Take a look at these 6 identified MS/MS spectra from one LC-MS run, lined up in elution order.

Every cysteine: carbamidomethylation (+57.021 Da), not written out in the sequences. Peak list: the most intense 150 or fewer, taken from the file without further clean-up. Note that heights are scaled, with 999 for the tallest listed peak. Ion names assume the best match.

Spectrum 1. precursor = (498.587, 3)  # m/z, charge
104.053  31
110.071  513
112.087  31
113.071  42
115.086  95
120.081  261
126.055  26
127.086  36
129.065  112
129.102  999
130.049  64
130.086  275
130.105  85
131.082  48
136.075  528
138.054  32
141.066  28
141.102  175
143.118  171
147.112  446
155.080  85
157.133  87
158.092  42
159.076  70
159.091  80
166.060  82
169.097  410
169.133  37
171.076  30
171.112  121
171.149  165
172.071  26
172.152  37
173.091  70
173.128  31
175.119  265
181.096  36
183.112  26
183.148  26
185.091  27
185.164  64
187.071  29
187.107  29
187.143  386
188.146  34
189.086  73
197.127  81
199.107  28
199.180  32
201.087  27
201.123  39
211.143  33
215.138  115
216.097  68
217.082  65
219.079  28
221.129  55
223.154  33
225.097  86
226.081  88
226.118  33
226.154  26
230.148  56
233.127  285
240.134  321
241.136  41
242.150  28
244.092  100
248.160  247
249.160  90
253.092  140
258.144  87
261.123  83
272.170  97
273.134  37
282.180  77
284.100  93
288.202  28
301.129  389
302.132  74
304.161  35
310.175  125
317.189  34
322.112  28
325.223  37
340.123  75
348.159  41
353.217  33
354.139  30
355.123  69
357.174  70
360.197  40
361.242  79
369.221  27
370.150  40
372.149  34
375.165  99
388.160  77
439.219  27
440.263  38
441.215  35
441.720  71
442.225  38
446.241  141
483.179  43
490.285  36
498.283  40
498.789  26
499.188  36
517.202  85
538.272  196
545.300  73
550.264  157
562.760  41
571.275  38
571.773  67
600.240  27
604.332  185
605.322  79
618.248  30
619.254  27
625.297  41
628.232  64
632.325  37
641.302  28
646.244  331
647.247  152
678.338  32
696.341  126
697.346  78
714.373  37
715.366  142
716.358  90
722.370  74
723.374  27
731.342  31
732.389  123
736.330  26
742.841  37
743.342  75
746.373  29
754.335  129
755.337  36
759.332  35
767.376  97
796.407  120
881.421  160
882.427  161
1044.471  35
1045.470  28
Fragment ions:
* 175.119 = y1 +R
* 304.161 = y2 +E
* 441.215 = y3 +H
* 538.272 = y4 +P
* 696.341 = y6 +GT
* 767.376 = y7 +A
* 881.421 = y8 +N
* 571.275 = y10 2+ +PY
* 169.097 = b2 +AP
* 240.134 = b3 +A
* 353.217 = b4 +I
* 158.092 = y1-NH3
* 562.760 = y10-NH3 2+
* 141.102 = a2
* 325.223 = a4
* 282.180 = int. PAI
* 375.165 = int. PYN
* 110.071 = immonium H
* 112.087 = immonium R-NH3
* 136.075 = immonium Y
* 241.136 = b3 isotope
* 697.346 = y6 isotope
* 882.427 = y8 isotope
Proposed peptides:
1) APAIPYNAGTPHER [high]
Modifications: none
Share of listed intensity explained: 25%
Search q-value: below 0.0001
Likely interfering peptide: YHSEEIQNEITK [z=3] - y1 147.112, y2 248.160, b2 301.129, y3 361.242, b3 388.160, y4 490.285, b4 517.202, y5 604.332, b5 646.244, y6 732.389, b6 759.332

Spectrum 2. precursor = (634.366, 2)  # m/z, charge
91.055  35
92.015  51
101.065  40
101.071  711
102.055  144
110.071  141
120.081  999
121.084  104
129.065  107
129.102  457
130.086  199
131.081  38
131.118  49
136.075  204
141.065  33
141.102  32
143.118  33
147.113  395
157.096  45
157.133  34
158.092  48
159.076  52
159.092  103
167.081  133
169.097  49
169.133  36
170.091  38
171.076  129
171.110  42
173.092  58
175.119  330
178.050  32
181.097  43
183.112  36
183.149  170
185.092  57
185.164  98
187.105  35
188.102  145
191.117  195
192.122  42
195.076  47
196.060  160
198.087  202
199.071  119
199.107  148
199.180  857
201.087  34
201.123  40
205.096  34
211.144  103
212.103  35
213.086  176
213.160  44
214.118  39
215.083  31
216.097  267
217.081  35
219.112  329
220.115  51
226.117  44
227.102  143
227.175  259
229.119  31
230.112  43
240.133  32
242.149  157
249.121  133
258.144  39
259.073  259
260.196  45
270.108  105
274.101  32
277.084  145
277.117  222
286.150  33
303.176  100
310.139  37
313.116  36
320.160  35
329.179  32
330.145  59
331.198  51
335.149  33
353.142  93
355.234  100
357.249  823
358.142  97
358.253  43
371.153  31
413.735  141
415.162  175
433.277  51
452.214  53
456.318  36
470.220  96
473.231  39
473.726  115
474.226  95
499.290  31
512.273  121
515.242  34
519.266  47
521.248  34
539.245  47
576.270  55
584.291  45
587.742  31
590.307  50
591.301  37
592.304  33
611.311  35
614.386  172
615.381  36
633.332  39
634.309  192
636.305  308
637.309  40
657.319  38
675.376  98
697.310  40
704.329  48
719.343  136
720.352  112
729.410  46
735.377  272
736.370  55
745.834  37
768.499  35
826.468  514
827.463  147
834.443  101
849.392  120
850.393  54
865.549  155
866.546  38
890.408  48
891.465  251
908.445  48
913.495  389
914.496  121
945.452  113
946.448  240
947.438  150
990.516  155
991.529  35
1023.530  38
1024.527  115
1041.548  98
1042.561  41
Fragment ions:
* 147.113 = y1 +K
* 260.196 = y2 +I
* 357.249 = y3 +P
* 456.318 = y4 +V
* 614.386 = y6 +GT
* 729.410 = y7 +D
* 826.468 = y8 +P
* 413.735 = y8 2+
* 913.495 = y9 +S
* 1041.548 = y10 +Q
* 227.175 = b2 +LL
* 355.234 = b3 +Q
* 129.102 = y1-H2O
* 130.086 = y1-NH3
* 1024.527 = y10-NH3
* 512.273 = y10-H2O 2+
* 990.516 = b10-H2O
* 199.180 = a2
* 240.133 = int. GTV-H2O
* 258.144 = int. GTV
* 270.108 = int. PDG
* 274.101 = int. DGT
* 329.179 = int. LQS
* 371.153 = int. PDGT
* 470.220 = int. PDGTV
* 101.071 = immonium Q
* 358.253 = y3 isotope
* 914.496 = y9 isotope
Proposed peptides:
1) LLQSPDGTVPIK [high]
Modifications: none
Share of listed intensity explained: 35%
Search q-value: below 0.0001

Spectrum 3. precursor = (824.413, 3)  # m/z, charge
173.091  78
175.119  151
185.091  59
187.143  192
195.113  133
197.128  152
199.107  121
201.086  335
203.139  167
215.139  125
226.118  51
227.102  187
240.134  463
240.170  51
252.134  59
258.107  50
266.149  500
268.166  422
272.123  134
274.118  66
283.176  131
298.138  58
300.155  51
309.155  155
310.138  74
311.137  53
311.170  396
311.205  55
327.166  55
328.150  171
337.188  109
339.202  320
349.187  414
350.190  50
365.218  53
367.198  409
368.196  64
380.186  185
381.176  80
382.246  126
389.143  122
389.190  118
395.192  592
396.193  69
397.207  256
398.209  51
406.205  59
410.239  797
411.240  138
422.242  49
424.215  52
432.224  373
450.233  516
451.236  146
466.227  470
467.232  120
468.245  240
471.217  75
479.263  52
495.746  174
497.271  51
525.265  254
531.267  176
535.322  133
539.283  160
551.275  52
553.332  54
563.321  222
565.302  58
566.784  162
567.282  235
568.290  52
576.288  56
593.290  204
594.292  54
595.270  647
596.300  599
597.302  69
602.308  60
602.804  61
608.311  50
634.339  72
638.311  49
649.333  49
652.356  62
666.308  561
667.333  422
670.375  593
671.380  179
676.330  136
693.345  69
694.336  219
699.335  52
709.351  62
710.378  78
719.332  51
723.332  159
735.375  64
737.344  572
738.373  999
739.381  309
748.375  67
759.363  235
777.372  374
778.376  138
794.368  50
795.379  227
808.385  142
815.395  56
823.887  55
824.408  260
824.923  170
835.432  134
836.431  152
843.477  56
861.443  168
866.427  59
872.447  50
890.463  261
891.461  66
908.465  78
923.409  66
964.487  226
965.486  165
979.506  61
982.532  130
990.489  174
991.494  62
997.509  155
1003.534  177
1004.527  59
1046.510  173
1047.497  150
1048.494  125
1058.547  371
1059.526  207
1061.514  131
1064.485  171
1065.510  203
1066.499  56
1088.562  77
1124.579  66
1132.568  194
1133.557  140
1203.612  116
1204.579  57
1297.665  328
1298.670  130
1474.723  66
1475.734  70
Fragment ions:
* 203.139 = y2 +IA
* 670.375 = y7
* 997.509 = y10 +PET
* 240.134 = b3 +AAP
* 311.170 = b4 +A
* 410.239 = b5 +V
* 539.283 = b6 +E
* 667.333 = b7 +Q
* 738.373 = b8 +A
* 835.432 = b9 +P
* 1003.534 = b11 +PA
* 1132.568 = b12 +E
* 1203.612 = b13 +A
* 1474.723 = b16 +EAA
* 652.356 = y7-H2O
* 979.506 = y10-H2O
* 649.333 = b7-H2O
* 283.176 = a4
* 382.246 = a5
* 710.378 = a8
* 824.408 = parent 3+
* 266.149 = int. APP
* 268.166 = int. PAV
* 272.123 = int. AEA
* 298.138 = int. PAE
* 300.155 = int. AVE
* 310.138 = int. PET-H2O
* 328.150 = int. PET
* 337.188 = int. APPA
* 339.202 = int. APAV
* 367.198 = int. TPPA
* 395.192 = int. PPAE
* 397.207 = int. PAVE
* 466.227 = int. PPAEA
* 468.245 = int. PPATT
* 525.265 = int. PAVEQ
* 593.290 = int. PETPPA
* 595.270 = int. PPAEAE
* 596.300 = int. PAVEQA
* 396.193 = int. PPAE isotope
* 398.209 = int. PAVE isotope
* 411.240 = b5 isotope
* 467.232 = int. PPAEA isotope
* 594.292 = int. PETPPA isotope
* 597.302 = int. PAVEQA isotope
* 671.380 = y7 isotope
* 739.381 = b8 isotope
* 1475.734 = b16 isotope
Proposed peptides:
1) AAPAVEQAPPAEAEAAPETPPATTIA [high]
Modifications: none
Share of listed intensity explained: 47%
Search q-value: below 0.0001

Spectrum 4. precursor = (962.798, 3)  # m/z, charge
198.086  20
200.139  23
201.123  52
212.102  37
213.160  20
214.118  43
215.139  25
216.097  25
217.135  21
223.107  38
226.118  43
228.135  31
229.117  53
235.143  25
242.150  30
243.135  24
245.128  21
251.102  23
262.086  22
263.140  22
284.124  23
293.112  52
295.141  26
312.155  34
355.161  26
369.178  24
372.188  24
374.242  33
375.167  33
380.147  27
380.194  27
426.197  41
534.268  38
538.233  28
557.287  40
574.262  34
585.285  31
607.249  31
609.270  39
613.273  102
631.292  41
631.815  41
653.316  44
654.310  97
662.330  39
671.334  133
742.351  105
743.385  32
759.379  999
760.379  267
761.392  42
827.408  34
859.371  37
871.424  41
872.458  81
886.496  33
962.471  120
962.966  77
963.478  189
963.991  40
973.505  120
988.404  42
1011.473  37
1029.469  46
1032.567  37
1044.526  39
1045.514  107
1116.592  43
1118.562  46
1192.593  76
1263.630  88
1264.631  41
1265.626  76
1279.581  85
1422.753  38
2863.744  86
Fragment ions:
* 374.242 = y3 +NLK
* 534.268 = y4 +C
* 662.330 = y6 +GA
* 759.379 = y7 +P
* 380.194 = y7 2+
* 872.458 = y8 +I
* 973.505 = y9 +T
* 1044.526 = y10 +A
* 229.117 = b2 +VE
* 557.287 = b5 +TNL
* 671.334 = b6 +N
* 1045.514 = b9 +PNY
* 1279.581 = b11 +YA
* 742.351 = y7-NH3
* 312.155 = b3-H2O
* 426.197 = b4-H2O
* 653.316 = b6-H2O
* 654.310 = b6-NH3
* 201.123 = a2
* 198.086 = int. TN-H2O
* 200.139 = int. NL-CO
* 212.102 = int. NP
* 215.139 = int. TI
* 216.097 = int. TN
* 223.107 = int. SY-CO
* 226.118 = int. PGA
* 228.135 = int. NL
* 243.135 = int. EL
* 251.102 = int. SY
* 293.112 = int. YE
* 375.167 = int. PNY
* 613.273 = int. PGACNL
* 760.379 = y7 isotope
Proposed peptides:
1) VETNLNPNYYASYELAATIPGACNLK [fairly high]
Modifications: only the fixed ones
Share of listed intensity explained: 61%
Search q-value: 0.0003

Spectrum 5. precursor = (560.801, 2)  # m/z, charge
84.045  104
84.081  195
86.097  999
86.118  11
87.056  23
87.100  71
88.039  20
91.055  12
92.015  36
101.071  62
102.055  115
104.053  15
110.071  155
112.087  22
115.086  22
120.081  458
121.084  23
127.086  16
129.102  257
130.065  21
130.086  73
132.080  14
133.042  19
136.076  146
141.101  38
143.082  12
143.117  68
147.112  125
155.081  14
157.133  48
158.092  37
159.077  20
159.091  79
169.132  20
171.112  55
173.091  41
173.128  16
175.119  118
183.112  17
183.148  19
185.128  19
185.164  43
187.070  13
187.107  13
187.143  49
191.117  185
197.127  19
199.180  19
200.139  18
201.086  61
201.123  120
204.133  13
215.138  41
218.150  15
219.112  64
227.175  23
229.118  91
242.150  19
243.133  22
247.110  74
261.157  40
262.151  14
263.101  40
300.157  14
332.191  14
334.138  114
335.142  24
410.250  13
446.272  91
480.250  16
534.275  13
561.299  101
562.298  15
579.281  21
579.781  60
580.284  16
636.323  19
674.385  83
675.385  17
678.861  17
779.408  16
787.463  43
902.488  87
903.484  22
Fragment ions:
* 175.119 = y1 +R
* 262.151 = y2 +S
* 446.272 = y4 +AL
* 674.385 = y6 +LD
* 787.463 = y7 +L
* 902.488 = y8 +D
* 219.112 = b2 +AF
* 334.138 = b3 +D
* 158.092 = y1-NH3
* 191.117 = a2
* 157.133 = int. AL-CO
* 159.077 = int. DA-CO
* 173.128 = int. LS-CO
* 183.112 = int. LS-H2O
* 185.128 = int. AL
* 187.070 = int. DA
* 199.180 = int. LL-CO
* 201.123 = int. LS
* 227.175 = int. LL
* 229.118 = int. DL
* 263.101 = int. FD
* 300.157 = int. LDA
* 86.097 = immonium L/I
* 88.039 = immonium D
* 112.087 = immonium R-NH3
* 120.081 = immonium F
* 87.100 = immonium L/I isotope
* 121.084 = immonium F isotope
* 335.142 = b3 isotope
* 675.385 = y6 isotope
* 903.484 = y8 isotope
Proposed peptides:
1) AFDLLDALSR [high]
Modifications: none
Share of listed intensity explained: 54%
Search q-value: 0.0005

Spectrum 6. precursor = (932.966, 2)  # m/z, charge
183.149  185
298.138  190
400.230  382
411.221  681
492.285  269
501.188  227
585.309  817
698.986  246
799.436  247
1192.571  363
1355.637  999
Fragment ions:
* 400.230 = y4
* 585.309 = y7 +GGA
* 799.436 = y9 +TI
* 1192.571 = y12 +FDM
* 1355.637 = y13 +Y
* 298.138 = b3 +[Acetyl]-GTP
* 411.221 = b4 +I
* 492.285 = b5-H2O
Proposed peptides:
1) [Acetyl]-GTPIVYFDMTIGGAPAGR [fairly high]
Modifications: acetylation on the N-terminus
Share of listed intensity explained: 86%
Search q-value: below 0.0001

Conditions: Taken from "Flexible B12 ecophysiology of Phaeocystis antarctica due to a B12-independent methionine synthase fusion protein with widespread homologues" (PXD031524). Sample from Phaeocystis antarctica. Tryptic digests of culture proteins; trap and C18 reverse-phase nano-LC (140 min gradient) on a Q Exactive Orbitrap, data-dependent top-10 MS2, label-free. The protease here was trypsin. The instrument in this experiment was Q Exactive.